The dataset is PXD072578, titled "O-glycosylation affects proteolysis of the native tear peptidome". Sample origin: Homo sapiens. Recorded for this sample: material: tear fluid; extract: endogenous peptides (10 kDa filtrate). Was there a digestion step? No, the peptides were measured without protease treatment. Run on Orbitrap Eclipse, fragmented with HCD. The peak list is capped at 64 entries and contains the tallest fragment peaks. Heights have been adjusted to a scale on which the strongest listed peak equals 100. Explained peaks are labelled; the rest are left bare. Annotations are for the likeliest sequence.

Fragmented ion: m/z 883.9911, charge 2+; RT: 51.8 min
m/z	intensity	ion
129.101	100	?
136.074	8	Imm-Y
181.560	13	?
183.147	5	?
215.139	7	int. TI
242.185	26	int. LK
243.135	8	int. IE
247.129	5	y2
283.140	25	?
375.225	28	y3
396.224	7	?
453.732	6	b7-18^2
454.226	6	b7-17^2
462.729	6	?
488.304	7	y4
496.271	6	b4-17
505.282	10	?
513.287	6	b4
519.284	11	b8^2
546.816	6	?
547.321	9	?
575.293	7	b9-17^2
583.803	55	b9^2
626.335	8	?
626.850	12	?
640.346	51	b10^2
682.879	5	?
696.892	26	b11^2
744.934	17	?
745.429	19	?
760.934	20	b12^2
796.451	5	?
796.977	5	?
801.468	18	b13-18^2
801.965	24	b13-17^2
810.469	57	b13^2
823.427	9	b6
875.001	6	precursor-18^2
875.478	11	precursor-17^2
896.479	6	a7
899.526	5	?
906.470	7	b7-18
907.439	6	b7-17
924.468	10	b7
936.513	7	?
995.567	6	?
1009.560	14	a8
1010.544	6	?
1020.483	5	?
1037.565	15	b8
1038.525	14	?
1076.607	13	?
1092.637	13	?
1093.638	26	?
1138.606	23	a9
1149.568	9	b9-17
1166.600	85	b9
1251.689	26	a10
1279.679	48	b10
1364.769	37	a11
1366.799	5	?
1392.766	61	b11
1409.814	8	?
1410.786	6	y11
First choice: KNNRFYTIEILKVE - 0.99
Calculated mass: 1765.9727 Da
Precursor mass error: -2.8 ppm
Matched intensity: 68%
Bonds covered: 10 of 13
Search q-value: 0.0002